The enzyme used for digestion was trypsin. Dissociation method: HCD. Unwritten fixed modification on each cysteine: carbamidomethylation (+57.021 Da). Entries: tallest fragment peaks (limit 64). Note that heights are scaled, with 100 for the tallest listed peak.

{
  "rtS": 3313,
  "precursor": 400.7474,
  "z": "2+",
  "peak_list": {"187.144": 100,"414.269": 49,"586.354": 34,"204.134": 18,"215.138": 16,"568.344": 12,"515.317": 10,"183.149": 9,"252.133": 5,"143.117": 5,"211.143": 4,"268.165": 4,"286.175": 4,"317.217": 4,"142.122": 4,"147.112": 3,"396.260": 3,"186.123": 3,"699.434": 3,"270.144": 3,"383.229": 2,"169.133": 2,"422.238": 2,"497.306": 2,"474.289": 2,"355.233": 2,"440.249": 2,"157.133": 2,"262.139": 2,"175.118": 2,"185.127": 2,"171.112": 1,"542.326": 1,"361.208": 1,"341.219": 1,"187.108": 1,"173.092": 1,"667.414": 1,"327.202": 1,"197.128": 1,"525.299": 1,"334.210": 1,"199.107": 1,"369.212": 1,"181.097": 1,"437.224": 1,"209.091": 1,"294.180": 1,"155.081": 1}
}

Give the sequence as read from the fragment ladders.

Since the precursor at m/z 400.7474 has charge 2+, its neutral mass is 799.480 Da.

We read the y series from the C-terminus, starting from water plus a proton (19.018):
y1 147.112: +128.094 = K
y2 204.134: +57.022 = G
y3 317.217: +113.083 = L/I
y4 414.269: +97.052 = P
y5 515.317: +101.048 = T
y6 586.354: +71.037 = A
y7 699.434: +113.080 = L/I
Delta (MH+ - last y): 101.05 = T

b ions: N-terminus first, starting mass one proton (1.007):
b2 215.138: +214.131 = a gap that may be L/I + T (this step gives no order)
b3 286.175: +71.037 = A

matched_peptide = TLATPIGK; calculated_mass = 799.480 Da. Note that the steps do not separate L from I.

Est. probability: 0.99
Peak labels: 187.14 a2 | 414.27 y4 | 586.35 y6 | 204.13 y2 | 215.14 b2 | 568.34 y6-H2O | 515.32 y5 | 183.15 int(PI-CO) | 252.13 int(ATP-H2O) | 143.12 int(IG-CO) | 211.14 int(PI) | 268.17 b3-H2O | 286.18 b3 | 317.22 y3 | 147.11 y1 | 396.26 y4-H2O | 186.12 y2-H2O | 699.43 y7 | 270.14 int(ATP) | 383.23 int(LATP) | 497.31 y5-H2O | 157.13 int(LA-CO) | 185.13 int(LA) | 171.11 int(IG) | 341.22 y7-H2O++ | 187.11 y2-NH3 | 173.09 int(AT) | 197.13 b2-H2O | 199.11 int(TP) | 369.21 b4-H2O | 181.10 int(TP-H2O) | 155.08 int(AT-H2O)